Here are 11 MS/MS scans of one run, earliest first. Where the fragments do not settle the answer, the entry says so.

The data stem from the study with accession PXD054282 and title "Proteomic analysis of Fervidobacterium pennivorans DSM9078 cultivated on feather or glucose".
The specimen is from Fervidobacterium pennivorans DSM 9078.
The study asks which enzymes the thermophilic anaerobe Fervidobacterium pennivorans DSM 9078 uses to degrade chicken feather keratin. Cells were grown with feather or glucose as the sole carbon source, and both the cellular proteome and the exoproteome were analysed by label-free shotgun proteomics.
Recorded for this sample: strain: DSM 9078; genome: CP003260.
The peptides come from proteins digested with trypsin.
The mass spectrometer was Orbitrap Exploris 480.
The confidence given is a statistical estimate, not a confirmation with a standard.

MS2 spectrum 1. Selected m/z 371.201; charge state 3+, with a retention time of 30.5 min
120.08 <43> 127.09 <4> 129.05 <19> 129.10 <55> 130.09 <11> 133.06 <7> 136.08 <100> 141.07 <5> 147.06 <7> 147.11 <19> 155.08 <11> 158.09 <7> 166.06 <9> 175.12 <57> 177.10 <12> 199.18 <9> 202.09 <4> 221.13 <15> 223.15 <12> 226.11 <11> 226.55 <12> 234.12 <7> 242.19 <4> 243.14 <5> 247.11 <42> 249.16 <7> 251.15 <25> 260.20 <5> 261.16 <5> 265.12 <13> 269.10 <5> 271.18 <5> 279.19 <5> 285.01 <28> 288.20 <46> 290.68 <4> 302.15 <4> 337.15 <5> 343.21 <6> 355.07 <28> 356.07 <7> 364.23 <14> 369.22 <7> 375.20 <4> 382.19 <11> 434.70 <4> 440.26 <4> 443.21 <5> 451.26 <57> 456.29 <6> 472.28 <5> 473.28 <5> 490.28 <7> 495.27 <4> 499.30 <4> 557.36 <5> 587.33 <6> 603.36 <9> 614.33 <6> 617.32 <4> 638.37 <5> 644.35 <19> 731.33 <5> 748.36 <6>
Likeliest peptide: LLHMLENKN - 75% or something unlisted - 25%
Peak assignments:
133.06 y1
261.16 y2
375.20 y3
617.32 y5
748.36 y6
443.21 y7²⁺
364.23 b3
495.27 b4
243.14 y2-H2O
731.33 y6-NH3
434.70 y7-NH3²⁺
199.18 a2

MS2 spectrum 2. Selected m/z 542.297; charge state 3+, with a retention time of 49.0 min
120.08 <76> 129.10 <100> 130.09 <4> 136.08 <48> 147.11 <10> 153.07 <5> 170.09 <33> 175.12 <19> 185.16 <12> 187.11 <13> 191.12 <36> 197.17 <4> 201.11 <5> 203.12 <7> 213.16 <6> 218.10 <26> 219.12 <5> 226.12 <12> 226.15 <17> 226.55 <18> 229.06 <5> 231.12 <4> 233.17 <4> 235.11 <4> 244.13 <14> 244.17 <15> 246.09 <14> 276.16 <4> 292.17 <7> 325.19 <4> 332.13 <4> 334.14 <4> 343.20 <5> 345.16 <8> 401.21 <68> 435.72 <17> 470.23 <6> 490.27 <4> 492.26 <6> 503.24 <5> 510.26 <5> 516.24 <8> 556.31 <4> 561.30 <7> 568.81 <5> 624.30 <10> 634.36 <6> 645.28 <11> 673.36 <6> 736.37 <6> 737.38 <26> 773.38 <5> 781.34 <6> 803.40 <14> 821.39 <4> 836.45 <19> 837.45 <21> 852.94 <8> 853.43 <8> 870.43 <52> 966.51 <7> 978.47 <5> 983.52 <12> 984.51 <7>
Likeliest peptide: unidentified

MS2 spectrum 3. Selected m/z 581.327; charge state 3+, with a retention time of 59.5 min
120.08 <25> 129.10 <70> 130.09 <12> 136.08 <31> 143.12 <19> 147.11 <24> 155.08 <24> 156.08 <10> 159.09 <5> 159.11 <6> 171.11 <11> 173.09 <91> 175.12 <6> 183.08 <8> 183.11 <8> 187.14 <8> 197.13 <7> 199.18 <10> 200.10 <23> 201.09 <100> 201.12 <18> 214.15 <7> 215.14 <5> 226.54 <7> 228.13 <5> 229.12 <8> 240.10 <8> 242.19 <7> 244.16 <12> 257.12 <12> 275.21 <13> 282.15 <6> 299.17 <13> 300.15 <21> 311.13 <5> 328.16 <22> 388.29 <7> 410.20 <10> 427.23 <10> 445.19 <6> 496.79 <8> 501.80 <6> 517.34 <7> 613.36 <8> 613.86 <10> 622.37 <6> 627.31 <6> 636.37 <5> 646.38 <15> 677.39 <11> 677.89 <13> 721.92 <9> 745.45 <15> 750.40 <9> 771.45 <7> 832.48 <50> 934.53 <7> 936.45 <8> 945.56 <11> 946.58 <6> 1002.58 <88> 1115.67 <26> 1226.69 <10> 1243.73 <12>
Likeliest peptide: AEVAQQIGISVEELKK - 99%
Share of listed intensity explained: 78%
Peptide ends: one end was not made by the enzyme
Peak assignments:
147.11 y1
275.21 y2
388.29 y3
517.34 y4
646.38 y5
745.45 y6
832.48 y7
945.56 y8
1002.58 y9
501.80 y9²⁺
1115.67 y10
1243.73 y11
622.37 y11²⁺
721.92 y13²⁺
771.45 y14²⁺
201.09 b2
300.15 b3
627.31 b6
129.10 y1-H2O
130.09 y1-NH3
1226.69 y11-NH3
613.36 y11-H2O²⁺
613.86 y11-NH3²⁺
677.39 y12-H2O²⁺
677.89 y12-NH3²⁺
183.08 b2-H2O
282.15 b3-H2O
173.09 a2
143.12 int. VA-CO
171.11 int. VA
183.11 int. IS-H2O
200.10 int. AQ
201.12 int. IS
229.12 int. EV
242.19 int. LK
257.12 int. QQ
299.17 int. VAQ
328.16 int. AQQ
427.23 int. VAQQ
445.19 int. SVEE

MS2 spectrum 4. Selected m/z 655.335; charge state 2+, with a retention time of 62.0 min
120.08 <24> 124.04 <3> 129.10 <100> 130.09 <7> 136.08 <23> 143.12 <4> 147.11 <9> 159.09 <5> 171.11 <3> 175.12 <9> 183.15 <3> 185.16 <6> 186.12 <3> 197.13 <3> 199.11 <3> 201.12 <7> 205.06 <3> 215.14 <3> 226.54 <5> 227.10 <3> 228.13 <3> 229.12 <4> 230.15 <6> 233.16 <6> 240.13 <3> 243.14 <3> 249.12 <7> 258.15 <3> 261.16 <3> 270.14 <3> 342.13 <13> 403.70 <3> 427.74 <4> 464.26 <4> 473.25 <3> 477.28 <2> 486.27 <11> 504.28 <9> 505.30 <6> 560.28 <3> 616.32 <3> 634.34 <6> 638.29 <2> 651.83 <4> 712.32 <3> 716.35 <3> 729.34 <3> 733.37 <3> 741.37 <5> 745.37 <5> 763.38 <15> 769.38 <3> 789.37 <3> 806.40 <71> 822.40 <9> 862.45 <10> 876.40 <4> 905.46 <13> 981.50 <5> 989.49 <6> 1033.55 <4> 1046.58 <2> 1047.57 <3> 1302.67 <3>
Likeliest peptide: EFKVPFVC[Carbamidomethyl]GAR - 35% or something unlisted - 65%
Peak assignments:
175.12 y1
806.40 y7
403.70 y7²⁺
905.46 y8
1033.55 y9
504.28 b4
789.37 y7-NH3
486.27 b4-H2O
989.49 b8-H2O
249.12 a2
120.08 imm(F)

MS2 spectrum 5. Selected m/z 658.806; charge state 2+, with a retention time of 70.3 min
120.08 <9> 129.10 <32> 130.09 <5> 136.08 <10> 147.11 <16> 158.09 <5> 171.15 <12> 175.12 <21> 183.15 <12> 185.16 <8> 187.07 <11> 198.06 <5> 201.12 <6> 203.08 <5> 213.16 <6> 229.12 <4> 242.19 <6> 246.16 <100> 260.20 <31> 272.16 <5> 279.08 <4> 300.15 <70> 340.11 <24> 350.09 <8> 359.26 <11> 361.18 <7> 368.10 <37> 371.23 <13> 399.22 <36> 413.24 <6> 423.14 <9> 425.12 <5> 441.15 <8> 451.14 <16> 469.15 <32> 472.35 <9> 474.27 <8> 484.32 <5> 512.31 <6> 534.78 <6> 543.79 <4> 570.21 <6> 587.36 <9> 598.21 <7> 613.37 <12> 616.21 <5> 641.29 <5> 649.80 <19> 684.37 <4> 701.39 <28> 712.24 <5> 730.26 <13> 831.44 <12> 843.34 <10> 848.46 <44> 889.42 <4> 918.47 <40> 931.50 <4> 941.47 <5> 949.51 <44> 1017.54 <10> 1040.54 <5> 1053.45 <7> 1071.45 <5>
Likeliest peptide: C[Pyro-carbamidomethyl]SHTFNLLDAR - 75% or something unlisted - 25%
Peak assignments:
175.12 y1
246.16 y2
361.18 y3
474.27 y4
701.39 y6
848.46 y7
949.51 y8
543.79 y9²⁺
368.10 b3
469.15 b4
616.21 b5
730.26 b6
843.34 b7
1071.45 b9
158.09 y1-NH3
684.37 y6-NH3
831.44 y7-NH3
931.50 y8-H2O
534.78 y9-H2O²⁺
350.09 b3-H2O
451.14 b4-H2O
598.21 b5-H2O
1053.45 b9-H2O
340.11 a3
441.15 a4
649.80 precursor-H2O²⁺
187.07 int. DA
300.15 int. LDA
413.24 int. LLDA
120.08 imm(F)

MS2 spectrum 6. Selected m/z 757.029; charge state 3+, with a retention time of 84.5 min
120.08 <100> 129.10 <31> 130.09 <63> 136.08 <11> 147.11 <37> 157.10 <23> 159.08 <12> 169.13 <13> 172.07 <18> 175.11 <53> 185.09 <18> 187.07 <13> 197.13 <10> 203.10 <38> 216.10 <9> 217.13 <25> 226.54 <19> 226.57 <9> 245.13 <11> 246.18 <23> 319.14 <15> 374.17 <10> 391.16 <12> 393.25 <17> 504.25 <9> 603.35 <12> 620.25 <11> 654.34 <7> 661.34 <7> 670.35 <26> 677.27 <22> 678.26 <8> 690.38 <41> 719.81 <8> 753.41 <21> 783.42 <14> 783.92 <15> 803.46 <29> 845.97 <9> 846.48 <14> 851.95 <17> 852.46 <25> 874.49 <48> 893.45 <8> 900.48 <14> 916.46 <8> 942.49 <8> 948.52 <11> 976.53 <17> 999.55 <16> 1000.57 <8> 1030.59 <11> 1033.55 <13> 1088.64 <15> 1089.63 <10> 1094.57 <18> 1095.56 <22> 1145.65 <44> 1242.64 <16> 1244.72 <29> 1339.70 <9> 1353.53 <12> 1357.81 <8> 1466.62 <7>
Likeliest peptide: C[Pyro-carbamidomethyl]FFEHTRYDGGIISSEIVR - 40% or something unlisted - 60%
Peak assignments:
603.35 y5
690.38 y6
803.46 y7
1030.59 y10
783.42 y14²⁺
851.95 y15²⁺
916.46 y16²⁺
620.25 b9²⁺
1353.53 b11
677.27 b11²⁺
1466.62 b12
120.08 imm(F)
136.08 imm(Y)
783.92 y14²⁺ isotope
852.46 y15²⁺ isotope

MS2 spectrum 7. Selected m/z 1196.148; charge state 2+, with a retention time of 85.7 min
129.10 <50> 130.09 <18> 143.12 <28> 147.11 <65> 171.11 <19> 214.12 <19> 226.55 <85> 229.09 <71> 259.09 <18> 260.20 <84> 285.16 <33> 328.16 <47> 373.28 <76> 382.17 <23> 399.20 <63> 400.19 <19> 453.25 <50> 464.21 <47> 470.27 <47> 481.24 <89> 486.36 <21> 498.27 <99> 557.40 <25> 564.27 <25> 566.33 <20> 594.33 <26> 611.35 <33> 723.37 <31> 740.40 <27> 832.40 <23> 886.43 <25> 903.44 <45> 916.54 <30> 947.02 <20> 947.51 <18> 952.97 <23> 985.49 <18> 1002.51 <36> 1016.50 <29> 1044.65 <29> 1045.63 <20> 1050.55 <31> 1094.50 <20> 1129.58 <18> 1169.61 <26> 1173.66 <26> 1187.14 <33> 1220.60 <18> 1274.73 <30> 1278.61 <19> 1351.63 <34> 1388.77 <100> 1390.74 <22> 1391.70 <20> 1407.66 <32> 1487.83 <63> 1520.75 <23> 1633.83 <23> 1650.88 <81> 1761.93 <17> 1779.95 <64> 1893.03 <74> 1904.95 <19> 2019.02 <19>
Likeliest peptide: GINNVLEYVNTEKTEEAIILK isolated at M+1 - 99%
Share of listed intensity explained: 73%
Peak assignments:
147.11 y1
260.20 y2
373.28 y3
486.36 y4
557.40 y5
916.54 y8
1044.65 y9
1173.66 y10
1274.73 y11
1388.77 y12
1487.83 y13
1650.88 y14
1779.95 y15
1893.03 y16
947.02 y16²⁺
171.11 b2
285.16 b3
399.20 b4
498.27 b5
611.35 b6
740.40 b7
903.44 b8
1002.51 b9
1904.95 b17
952.97 b17²⁺
129.10 y1-H2O
130.09 y1-NH3
1761.93 y15-H2O
382.17 b4-NH3
481.24 b5-NH3
594.33 b6-NH3
723.37 b7-NH3
886.43 b8-NH3
985.49 b9-NH3
143.12 a2
470.27 a5
1187.14 precursor-NH3²⁺
214.12 int. NV
229.09 int. NN
259.09 int. EE
328.16 int. NNV

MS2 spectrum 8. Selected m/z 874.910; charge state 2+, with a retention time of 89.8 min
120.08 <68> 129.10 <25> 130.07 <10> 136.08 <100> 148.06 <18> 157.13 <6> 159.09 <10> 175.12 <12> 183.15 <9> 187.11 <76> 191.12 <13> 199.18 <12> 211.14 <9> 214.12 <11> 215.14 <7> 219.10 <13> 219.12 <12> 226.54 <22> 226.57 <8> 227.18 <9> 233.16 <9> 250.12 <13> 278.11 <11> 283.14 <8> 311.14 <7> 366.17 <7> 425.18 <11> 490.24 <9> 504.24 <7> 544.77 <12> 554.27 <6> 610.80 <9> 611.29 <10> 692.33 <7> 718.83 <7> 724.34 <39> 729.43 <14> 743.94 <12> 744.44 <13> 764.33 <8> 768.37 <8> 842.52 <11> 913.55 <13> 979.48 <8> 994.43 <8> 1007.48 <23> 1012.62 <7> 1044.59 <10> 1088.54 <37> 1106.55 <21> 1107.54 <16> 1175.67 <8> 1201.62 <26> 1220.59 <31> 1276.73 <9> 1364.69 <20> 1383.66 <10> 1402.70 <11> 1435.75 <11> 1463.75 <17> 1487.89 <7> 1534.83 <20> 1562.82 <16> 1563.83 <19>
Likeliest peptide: ILMNHDPWVNYFAE - 99%
Share of listed intensity explained: 49%
Peptide ends: one end was not made by the enzyme
Peak assignments:
148.06 y1
219.10 y2
366.17 y3
227.18 b2
724.34 b6
1007.48 b8
504.24 b8²⁺
1106.55 b9
1220.59 b10
610.80 b10²⁺
1383.66 b11
692.33 b11²⁺
1088.54 b9-H2O
544.77 b9-H2O²⁺
199.18 a2
979.48 a8
214.12 int. VN
250.12 int. NY-CO
278.11 int. NY
283.14 int. YF-CO
311.14 int. YF
425.18 int. NYF
120.08 imm(F)
136.08 imm(Y)
159.09 imm(W)

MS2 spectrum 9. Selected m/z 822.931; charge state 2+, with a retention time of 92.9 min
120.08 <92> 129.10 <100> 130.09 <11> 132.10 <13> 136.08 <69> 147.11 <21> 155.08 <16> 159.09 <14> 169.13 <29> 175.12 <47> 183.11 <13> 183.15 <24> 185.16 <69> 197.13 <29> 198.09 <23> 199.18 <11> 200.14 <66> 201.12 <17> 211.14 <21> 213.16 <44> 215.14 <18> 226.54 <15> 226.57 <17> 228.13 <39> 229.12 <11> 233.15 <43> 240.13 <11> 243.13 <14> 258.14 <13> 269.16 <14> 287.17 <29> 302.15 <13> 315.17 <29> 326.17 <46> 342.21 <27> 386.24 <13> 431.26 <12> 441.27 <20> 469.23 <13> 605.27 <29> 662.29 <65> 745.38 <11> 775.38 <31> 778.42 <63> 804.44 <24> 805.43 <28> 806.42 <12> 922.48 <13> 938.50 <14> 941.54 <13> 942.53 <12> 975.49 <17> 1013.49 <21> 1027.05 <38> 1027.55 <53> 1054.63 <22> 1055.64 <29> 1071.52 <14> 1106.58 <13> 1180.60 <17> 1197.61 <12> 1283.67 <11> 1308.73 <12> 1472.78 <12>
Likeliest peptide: IVEVLKELEDDETL - 75% or something unlisted - 25%
Peak assignments:
132.10 y1
233.15 y2
213.16 b2
342.21 b3
441.27 b4
1283.67 b11
215.14 y2-H2O
185.16 a2

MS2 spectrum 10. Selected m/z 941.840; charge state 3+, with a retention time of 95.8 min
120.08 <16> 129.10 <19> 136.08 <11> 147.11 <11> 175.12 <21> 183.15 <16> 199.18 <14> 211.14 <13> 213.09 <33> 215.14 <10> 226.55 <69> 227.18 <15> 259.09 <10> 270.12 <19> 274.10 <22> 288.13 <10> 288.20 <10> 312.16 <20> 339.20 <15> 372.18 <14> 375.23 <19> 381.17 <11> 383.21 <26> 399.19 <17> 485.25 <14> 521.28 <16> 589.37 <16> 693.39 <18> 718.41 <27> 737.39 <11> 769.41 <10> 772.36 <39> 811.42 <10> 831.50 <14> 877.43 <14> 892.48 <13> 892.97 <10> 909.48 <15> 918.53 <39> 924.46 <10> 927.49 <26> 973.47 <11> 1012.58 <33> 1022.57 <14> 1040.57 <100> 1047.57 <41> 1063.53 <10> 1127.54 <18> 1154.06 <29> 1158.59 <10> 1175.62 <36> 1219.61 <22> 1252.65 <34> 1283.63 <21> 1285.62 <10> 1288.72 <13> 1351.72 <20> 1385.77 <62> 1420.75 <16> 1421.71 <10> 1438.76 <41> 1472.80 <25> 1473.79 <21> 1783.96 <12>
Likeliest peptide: EIQRIEASIPDVSPLQESIETISLR - 99%
Share of listed intensity explained: 61%
Peptide ends: one end was not made by the enzyme
Peak assignments:
175.12 y1
288.20 y2
375.23 y3
589.37 y5
718.41 y6
831.50 y7
918.53 y8
1047.57 y9
1175.62 y10
1288.72 y11
1385.77 y12
693.39 y12²⁺
1472.80 y13
1783.96 y16
892.48 y16²⁺
769.41 b6
927.49 b8
1040.57 b9
1252.65 b11
1351.72 b12
1438.76 b13
1158.59 y10-NH3
909.48 b8-H2O
1022.57 b9-H2O
1420.75 b13-H2O
1421.71 b13-NH3
215.14 a2
1012.58 a9
183.15 int. IP-CO
211.14 int. IP
213.09 int. PD
312.16 int. PDV
339.20 int. PLQ
399.19 int. PDVS

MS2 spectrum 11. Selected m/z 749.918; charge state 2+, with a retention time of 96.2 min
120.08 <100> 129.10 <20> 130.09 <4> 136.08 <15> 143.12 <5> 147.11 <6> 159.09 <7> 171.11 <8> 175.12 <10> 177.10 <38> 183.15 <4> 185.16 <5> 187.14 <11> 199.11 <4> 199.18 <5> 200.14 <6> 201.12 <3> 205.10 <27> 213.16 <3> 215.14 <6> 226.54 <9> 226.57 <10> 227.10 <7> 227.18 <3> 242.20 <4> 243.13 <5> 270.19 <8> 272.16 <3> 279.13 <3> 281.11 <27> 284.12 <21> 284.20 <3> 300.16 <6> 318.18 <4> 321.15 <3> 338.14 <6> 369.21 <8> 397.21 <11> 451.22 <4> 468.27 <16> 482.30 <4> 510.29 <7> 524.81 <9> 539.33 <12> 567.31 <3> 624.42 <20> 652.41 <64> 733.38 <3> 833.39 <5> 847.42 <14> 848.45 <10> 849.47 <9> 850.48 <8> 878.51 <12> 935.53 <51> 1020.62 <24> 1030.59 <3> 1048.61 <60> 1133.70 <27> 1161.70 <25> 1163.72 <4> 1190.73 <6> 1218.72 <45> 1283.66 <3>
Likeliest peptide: RIPTALPEGLLGFD - 99%
Share of listed intensity explained: 78%
Peptide ends: one end was not made by the enzyme
Peak assignments:
281.11 y2
338.14 y3
451.22 y4
847.42 y8
270.19 b2
539.33 b5
652.41 b6
878.51 b8
935.53 b9
468.27 b9²⁺
1048.61 b10
524.81 b10²⁺
1161.70 b11
1218.72 b12
242.20 a2
624.42 a6
1020.62 a10
1133.70 a11
1190.73 a12
143.12 int. GL-CO
171.11 int. GL
177.10 int. GF-CO
199.11 int. PT
199.18 int. LL-CO
205.10 int. GF
227.10 int. PE
227.18 int. LL
284.12 int. PEG
284.20 int. GLL
300.16 int. EGL
318.18 int. LGF
397.21 int. LPEG
510.29 int. PEGLL
567.31 int. PEGLLG
120.08 imm(F)